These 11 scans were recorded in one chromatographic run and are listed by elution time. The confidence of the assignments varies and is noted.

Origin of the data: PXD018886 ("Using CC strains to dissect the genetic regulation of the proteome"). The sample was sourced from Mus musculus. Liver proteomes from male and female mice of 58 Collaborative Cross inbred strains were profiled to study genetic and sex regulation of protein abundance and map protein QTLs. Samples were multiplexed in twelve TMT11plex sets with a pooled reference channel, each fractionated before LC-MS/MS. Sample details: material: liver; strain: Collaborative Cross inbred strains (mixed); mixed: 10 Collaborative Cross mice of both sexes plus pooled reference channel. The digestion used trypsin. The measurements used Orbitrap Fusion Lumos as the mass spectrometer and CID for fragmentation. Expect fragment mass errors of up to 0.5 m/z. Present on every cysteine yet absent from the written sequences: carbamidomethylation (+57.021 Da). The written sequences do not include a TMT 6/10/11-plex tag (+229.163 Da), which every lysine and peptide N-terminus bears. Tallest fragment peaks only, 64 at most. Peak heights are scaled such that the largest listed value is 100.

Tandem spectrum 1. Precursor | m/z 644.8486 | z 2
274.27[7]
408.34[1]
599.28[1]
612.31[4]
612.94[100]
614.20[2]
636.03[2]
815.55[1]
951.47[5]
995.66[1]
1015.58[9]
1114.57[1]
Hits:
1) PM[Oxidation]GVNAAEVR, probability 85%
2) none of these, probability 15%
Protein match: Trans-1,2-dihydrobenzene-1,2-diol dehydrogenase (Dhdh, Q9DBB8) | Order not fixed by the main ion series: P1-E8
Peak assignments:
1015.58  b_8
274.27  y_2
612.31  b_4-H2O
636.03  p-H2O^2
1114.57  b_9

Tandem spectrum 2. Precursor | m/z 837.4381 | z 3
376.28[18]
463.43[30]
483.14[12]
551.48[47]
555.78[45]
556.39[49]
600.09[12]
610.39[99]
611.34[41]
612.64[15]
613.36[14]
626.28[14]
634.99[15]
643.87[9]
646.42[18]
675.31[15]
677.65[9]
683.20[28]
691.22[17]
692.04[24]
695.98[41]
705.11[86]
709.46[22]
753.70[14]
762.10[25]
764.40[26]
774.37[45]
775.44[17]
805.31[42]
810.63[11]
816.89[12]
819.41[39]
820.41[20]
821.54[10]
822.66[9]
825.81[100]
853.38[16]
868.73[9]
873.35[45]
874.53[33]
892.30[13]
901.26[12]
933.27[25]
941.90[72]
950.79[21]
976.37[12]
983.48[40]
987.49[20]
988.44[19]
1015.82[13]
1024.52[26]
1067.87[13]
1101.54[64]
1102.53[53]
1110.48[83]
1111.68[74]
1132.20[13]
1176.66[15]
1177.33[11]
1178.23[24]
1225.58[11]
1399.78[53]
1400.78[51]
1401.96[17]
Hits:
1) TACLVVNNPSNPCGSVFSK at M+1, probability 60%
2) TACLVVNNPSN[Deamidated]PCGSVFSK, probability 25%
3) TACLVVNN[Deamidated]PSNPCGSVFSK, probability 10%
4) TACLVVN[Deamidated]NPSNPCGSVFSK, probability 5%
The 1 Da shift has two readings: isotope or deamidation.
Protein match: Tyrosine aminotransferase (Tat, Q8QZR1)
Peak assignments (first sequence):
610.39  y_3
705.11  y_11^2
1110.48  y_8
1101.54  b_8
1399.78  b_11
1102.53  b_8 isotope
1400.78  b_11 isotope
873.35  b_6
555.78  y_8^2
774.37  b_5
611.34  y_3 isotope
463.43  y_2
762.10  y_12^2
709.46  y_4
950.79  b_16^2
987.49  b_7
376.28  y_1
775.44  b_5 isotope
853.38  y_6
612.64  y_9^2
675.31  b_4
1067.87  b_18^2
600.09  b_9^2
901.26  b_15^2
868.73  y_14^2

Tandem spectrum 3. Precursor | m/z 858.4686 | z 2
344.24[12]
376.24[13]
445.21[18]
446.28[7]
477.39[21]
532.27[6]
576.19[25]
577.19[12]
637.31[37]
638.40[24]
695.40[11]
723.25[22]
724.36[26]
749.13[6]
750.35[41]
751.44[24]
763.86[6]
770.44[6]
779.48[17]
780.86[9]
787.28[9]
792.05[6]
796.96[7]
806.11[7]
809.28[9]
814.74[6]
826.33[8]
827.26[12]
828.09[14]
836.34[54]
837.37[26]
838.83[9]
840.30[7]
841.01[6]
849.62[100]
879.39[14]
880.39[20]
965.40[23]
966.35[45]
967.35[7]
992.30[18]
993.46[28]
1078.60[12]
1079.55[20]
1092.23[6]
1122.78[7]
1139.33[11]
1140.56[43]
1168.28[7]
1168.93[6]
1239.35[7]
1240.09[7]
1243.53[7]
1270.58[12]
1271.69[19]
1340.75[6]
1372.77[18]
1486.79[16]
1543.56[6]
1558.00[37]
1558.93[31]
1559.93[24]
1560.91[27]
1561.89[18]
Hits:
1) NTMFLEICTK at M+1, probability 98%
Protein match: Complement C3 (C3, P01027) | Order not fixed by the main ion series: none
Peak assignments:
836.34  b_5
750.35  y_4
637.31  y_3
837.37  b_5 isotope
576.19  b_3
751.44  y_4 isotope
965.40  b_6
723.25  b_4
477.39  y_2
445.21  b_2
879.39  y_5
376.24  y_1
577.19  b_3 isotope
1078.60  b_7
1270.58  y_8
344.24  b_1
446.28  b_2 isotope

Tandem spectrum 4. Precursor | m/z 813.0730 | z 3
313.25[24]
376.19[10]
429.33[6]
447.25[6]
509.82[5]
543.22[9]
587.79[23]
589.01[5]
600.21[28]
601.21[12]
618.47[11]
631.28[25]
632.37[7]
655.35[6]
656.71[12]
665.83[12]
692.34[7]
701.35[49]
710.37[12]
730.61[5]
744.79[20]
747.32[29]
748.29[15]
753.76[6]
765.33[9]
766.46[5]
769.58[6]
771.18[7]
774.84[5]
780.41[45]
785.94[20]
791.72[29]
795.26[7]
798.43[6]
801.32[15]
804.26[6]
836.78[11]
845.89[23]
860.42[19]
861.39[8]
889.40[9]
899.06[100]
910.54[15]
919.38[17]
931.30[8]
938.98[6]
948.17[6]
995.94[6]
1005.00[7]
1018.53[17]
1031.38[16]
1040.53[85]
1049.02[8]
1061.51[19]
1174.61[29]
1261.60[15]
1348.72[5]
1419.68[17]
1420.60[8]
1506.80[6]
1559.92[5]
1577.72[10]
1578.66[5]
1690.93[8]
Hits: unknown

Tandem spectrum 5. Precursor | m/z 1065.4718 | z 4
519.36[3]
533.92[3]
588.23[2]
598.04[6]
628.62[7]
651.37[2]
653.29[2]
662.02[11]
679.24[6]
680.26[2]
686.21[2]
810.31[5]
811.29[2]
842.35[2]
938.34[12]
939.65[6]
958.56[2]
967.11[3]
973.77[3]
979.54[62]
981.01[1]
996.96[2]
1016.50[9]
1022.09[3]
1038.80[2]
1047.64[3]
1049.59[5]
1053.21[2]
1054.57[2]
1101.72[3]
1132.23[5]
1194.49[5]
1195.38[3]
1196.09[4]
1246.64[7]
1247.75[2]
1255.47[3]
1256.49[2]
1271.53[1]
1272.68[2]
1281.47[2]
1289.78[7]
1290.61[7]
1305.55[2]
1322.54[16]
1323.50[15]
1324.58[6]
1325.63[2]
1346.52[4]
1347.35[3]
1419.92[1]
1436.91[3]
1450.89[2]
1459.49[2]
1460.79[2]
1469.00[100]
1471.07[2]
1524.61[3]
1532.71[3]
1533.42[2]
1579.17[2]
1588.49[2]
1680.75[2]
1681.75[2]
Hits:
1) GTMCMQQQQPM[Oxidation]LSTQDFN[Deamidated]MAAEIDPMNSDVYHHR at M+1, probability 35%
2) GTMCMQQQQPM[Oxidation]LSTQDFNMAAEIDPMNSDVYHHR at M+2, probability 20%
3) GTMCMQQQQPM[Oxidation]LSTQDFNMAAEIDPMN[Deamidated]SDVYHHR at M+1, probability 15%
4) GTMCMQQQQPMLSTQDFNM[Oxidation]AAEIDPMNSDVYHHR at M+2, probability 15%
5) none of these, probability 15%
Peak assignments (first sequence):
1469.00  y_25^2
979.54  y_25^3
1322.54  b_9
938.34  b_6
1016.50  y_26-NH3^3 or y_26-H2O^3
1246.64  y_21^2
679.24  b_4
810.31  b_5
1194.49  b_8
1132.23  y_19^2
1346.52  y_23^2
1196.09  y_20^2
1195.38  b_8 isotope
519.36  b_3
1255.47  y_10
1532.71  y_26^2
1256.49  y_10 isotope
811.29  b_5 isotope
680.26  b_4 isotope

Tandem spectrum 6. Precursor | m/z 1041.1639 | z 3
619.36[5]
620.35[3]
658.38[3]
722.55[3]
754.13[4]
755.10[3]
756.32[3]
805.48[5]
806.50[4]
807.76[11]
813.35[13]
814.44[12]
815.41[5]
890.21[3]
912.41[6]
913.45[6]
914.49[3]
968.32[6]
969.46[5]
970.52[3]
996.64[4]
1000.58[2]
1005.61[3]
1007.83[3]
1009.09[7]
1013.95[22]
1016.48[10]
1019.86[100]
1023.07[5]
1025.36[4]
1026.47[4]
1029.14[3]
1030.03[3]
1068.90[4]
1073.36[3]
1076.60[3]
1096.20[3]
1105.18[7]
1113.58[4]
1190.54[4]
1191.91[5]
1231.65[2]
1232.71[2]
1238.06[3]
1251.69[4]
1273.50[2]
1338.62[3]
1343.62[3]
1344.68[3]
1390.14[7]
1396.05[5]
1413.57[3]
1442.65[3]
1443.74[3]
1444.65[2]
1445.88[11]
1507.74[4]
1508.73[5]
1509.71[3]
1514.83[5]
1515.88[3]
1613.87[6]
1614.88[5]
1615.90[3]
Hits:
1) IWEFYGSTEGNVGLM[Oxidation]N[Deamidated]YVGHCGAVGR at M+2, probability 75%
2) IWEFYGSTEGN[Deamidated]VGLM[Oxidation]NYVGHCGAVGR at M+2, probability 10%
Protein match: Long-chain fatty acid transport protein 5 (Slc27a5, Q4LDG0)
Peak assignments (first sequence):
1013.95  b_16-H2O^2
813.35  y_8
912.41  y_9
619.36  y_6
805.48  b_4
1508.73  y_14 isotope
1025.36  b_6
1507.74  y_14
1190.54  y_11
1076.60  y_21^2
658.38  b_3
1231.65  y_23^2

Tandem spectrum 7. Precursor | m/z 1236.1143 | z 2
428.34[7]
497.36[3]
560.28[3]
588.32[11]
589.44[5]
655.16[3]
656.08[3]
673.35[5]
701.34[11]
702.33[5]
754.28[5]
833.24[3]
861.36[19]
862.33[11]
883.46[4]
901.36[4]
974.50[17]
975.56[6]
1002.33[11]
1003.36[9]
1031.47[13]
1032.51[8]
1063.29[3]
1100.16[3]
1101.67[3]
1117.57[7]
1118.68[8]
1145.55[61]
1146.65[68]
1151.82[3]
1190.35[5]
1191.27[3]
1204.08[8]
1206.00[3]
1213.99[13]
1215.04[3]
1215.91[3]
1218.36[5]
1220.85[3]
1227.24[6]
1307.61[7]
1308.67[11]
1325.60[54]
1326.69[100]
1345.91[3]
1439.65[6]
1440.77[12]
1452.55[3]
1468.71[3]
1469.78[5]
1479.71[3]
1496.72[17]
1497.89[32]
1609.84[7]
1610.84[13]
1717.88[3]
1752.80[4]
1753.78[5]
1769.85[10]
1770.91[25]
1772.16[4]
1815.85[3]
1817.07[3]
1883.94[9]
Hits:
1) VVCICLGNPPETFTWEYR at M+1, probability 65%
2) VVCICLGN[Deamidated]PPETFTWEYR, probability 30%
The 1 Da shift has two readings: isotope or deamidation.
Protein match: Bleomycin hydrolase (Blmh, Q8R016)
Peak assignments (first sequence):
1145.55  b_8
1325.60  y_10
861.36  b_5
1496.72  y_12
974.50  b_6
1031.47  b_7
1440.77  a_11
1308.67  y_10-NH3
701.34  b_4
862.33  b_5 isotope
588.32  b_3
1002.33  y_7
1769.85  y_14
1032.51  b_7 isotope
1307.61  y_10-H2O
1117.57  a_8
1609.84  y_13
428.34  b_2
975.56  b_6 isotope
1439.65  y_11
1753.78  y_14-NH3 isotope
589.44  b_3 isotope
754.28  y_5
673.35  a_4
702.33  b_4 isotope
1752.80  y_14-NH3
901.36  y_6
883.46  y_6-H2O
1479.71  y_12-NH3
560.28  a_3
1468.71  b_11

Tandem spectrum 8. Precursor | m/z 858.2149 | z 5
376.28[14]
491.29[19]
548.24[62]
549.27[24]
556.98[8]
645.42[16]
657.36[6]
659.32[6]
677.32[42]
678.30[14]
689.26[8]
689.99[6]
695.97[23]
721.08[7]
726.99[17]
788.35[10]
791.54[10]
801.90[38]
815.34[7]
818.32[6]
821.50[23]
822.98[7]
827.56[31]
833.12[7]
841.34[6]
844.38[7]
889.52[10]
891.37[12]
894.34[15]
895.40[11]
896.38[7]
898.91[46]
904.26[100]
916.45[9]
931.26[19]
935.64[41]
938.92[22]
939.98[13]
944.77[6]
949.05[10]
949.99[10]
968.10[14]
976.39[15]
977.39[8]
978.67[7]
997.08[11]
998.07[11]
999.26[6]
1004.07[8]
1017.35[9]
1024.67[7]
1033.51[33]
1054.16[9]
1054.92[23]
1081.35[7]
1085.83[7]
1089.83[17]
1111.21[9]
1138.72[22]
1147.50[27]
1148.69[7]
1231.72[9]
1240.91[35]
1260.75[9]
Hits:
1) QAIDDDCNQTGQM[Oxidation]TAGLLDWPQGTFASQVTLEGDK at M+2, probability 75%
2) QAIDDDCN[Deamidated]QTGQM[Oxidation]TAGLLDWPQGTFASQVTLEGDK at M+1, probability 5%
3) none of these, probability 20%
The 1 Da shift has two readings: isotope or deamidation.
Peak assignments (first sequence):
904.26  y_15^2
548.24  y_3
677.32  y_4
1147.50  b_19^2
549.27  y_3 isotope
1054.92  y_17^2
491.29  y_2
1089.83  b_18^2
376.28  y_1
678.30  y_4 isotope
891.37  y_6
997.08  y_16^2
791.54  y_13^2
1231.72  y_21^2
1111.21  y_18^2
659.32  y_4-H2O
657.36  b_4

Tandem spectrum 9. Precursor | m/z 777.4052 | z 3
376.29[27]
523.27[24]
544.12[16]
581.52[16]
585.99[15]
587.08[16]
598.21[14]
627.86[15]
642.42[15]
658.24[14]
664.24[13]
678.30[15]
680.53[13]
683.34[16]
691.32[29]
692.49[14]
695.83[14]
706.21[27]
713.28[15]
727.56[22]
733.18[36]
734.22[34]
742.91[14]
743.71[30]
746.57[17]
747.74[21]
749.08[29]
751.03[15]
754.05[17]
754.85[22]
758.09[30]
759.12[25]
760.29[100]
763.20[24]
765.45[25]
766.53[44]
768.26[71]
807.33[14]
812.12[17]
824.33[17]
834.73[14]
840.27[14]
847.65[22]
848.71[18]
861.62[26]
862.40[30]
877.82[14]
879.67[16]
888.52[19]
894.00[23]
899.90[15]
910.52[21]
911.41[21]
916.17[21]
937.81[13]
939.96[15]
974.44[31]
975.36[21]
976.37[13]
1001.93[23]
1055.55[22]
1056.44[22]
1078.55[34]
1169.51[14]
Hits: not identified

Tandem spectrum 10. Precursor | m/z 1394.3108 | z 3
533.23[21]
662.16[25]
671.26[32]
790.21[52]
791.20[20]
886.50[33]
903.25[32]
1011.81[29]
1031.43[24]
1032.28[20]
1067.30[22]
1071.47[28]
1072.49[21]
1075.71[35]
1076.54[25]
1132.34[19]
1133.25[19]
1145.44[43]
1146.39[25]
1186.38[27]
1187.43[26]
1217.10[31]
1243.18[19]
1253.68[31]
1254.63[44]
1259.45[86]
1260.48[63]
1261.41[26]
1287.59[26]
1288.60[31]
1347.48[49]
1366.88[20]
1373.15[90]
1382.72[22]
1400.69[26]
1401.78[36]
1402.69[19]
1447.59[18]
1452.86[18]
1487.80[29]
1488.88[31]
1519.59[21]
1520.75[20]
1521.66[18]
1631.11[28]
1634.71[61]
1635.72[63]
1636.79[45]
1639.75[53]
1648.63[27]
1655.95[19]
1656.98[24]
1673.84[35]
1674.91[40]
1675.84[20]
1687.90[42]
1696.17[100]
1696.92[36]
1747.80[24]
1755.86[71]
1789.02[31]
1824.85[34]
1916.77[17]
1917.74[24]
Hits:
1) QEALSQGQDTLSWN[Deamidated]EIQNCIDM[Oxidation]INNQIQEENDR at M+1, probability 30%
2) QEALSQGQDTLSWNEIQN[Deamidated]CIDM[Oxidation]INNQIQEENDR at M+1, probability 20%
3) QEALSQGQDTLSWNEIQNCIDM[Oxidation]IN[Deamidated]NQIQEENDR at M+1, probability 10%
4) QEALSQGQDTLSWNEIQNCIDM[Oxidation]INNQIQEENDR at M+2, probability 5%
5) none of these, probability 35%
The 1 Da shift has two readings: isotope or deamidation.
Peak assignments (first sequence):
1696.17  b_27^2
1259.45  y_10
1635.72  y_13 isotope
1260.48  y_10 isotope
1634.71  y_13
790.21  y_6
1347.48  y_21^2
1145.44  y_9
1674.91  b_13 isotope
1673.84  b_13
1075.71  y_17^2
886.50  b_6
903.25  y_7
671.26  b_4
1217.10  b_19^2
1253.68  y_20^2
1789.02  b_14
1011.81  y_16^2
1487.80  b_12
1071.47  b_8
1186.38  b_9
1400.69  b_11
1287.59  b_10
662.16  y_5
1146.39  y_9 isotope
1747.80  y_14
1031.43  y_8
1917.74  b_15
1382.72  b_11-H2O
1072.49  b_8 isotope
1519.59  y_12
533.23  y_4
1520.75  y_12 isotope
1032.28  y_8 isotope
791.20  y_6 isotope
1132.34  y_18^2
1447.59  y_23^2

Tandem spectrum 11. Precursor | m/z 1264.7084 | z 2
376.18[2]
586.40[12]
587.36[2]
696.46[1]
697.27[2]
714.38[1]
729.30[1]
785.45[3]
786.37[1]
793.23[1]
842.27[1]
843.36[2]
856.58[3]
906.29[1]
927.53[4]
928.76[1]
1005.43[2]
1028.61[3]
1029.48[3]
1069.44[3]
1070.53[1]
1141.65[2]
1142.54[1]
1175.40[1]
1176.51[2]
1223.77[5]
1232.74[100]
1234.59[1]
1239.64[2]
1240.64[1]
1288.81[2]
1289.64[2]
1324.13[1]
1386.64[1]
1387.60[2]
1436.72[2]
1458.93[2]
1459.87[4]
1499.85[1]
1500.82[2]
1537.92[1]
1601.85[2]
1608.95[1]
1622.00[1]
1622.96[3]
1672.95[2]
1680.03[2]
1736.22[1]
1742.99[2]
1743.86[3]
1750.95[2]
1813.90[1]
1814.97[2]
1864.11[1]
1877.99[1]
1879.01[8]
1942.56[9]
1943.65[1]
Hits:
1) M[Oxidation]GGSSGALYGLFLTAAAQPLK at M+1, probability 99%
Protein match: Triokinase/FMN cyclase (Tkfc, Q8VC30) | Order not fixed by the main ion series: M1-Y9, G10-L11, P19-K21
Peak assignments:
586.40  y_3
927.53  y_7
856.58  y_6
1069.44  b_9
785.45  y_5
1028.61  y_8
1458.93  y_12
587.36  y_3 isotope
1141.65  y_9
1239.64  b_11
1142.54  y_9 isotope
1070.53  b_9 isotope
1240.64  b_11 isotope
1813.90  b_17
786.37  y_5 isotope
1386.64  b_12